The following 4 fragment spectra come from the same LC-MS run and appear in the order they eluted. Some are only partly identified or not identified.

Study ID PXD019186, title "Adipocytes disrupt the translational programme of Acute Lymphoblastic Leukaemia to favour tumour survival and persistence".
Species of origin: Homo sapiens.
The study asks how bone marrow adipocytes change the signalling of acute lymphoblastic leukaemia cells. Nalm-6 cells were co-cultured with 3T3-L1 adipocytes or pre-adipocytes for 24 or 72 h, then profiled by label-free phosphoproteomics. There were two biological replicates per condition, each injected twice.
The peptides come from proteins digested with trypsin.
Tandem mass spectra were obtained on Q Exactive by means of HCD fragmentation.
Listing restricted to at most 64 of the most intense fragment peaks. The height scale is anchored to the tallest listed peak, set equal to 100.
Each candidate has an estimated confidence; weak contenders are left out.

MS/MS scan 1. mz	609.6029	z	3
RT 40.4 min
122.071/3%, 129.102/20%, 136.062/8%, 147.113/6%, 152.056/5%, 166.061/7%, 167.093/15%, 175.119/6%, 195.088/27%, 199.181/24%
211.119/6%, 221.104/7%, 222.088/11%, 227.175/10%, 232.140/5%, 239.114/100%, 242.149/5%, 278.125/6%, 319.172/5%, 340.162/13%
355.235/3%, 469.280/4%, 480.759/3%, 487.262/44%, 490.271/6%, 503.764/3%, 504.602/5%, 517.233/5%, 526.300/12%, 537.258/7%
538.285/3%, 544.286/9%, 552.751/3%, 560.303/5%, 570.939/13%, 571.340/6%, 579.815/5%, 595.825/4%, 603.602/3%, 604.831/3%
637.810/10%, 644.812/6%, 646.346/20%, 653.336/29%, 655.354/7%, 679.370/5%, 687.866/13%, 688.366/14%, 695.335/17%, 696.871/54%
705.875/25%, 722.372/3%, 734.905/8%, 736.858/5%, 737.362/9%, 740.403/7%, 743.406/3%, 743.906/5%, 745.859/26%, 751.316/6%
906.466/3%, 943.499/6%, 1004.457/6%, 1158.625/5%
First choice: THTTALAGRS[Phospho]PS[Phospho]PASGR [99%]
PTMs: phosphorylation on S10 and phosphorylation on S12
Molecular formula: C68H117N25O30P2
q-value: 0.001
Ion assignments: 175.12: y1+; 211.12: a2+; 221.10: b2-H2O+; 232.14: y2+; 239.11: b2+; 242.15: internal LAG; 319.17: y3+; 340.16: b3+; 487.26: y5+; 517.23: y10-H3PO4++; 538.29: b11-H3PO4++; 552.75: y11-H3PO4++; 603.60: prec-H2O+++; 644.81: y13-H3PO4++; 653.34: y7-H3PO4+; 695.34: y14-H3PO4++; 745.86: y15-H3PO4++; 751.32: y7+

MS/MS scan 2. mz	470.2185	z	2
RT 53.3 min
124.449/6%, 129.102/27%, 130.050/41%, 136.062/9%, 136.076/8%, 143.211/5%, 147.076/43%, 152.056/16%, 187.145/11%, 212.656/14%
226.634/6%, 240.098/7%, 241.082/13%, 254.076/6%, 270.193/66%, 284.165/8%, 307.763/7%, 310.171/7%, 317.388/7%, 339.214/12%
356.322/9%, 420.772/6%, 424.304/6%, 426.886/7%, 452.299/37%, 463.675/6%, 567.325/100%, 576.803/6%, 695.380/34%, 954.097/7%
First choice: RIS[Phospho]LDQQ [95%]
PTMs: phosphorylation on S3
Molecular formula: C35H63N12O16P
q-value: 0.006
Ion assignments: 130.05: y1-NH3+; 147.08: y1+; 270.19: b2+; 284.17: b5-H3PO4++; 339.21: b3-H3PO4+; 452.30: b4-H3PO4+; 567.33: b5-H3PO4+; 695.38: b6-H3PO4+

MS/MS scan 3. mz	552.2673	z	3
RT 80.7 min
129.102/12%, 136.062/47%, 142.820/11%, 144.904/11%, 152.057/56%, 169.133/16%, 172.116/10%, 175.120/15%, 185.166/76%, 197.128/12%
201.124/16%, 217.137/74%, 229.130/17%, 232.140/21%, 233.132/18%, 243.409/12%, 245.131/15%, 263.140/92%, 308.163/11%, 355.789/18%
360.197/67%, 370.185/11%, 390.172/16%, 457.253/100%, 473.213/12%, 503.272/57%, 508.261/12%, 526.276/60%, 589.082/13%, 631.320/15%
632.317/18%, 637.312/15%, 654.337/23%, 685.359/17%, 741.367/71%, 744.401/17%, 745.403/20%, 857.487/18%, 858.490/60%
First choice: unknown

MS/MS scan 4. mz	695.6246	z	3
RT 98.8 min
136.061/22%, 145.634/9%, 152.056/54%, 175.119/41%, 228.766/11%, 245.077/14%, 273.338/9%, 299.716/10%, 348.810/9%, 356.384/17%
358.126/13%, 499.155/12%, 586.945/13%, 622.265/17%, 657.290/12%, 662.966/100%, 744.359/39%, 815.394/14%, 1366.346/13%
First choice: not identified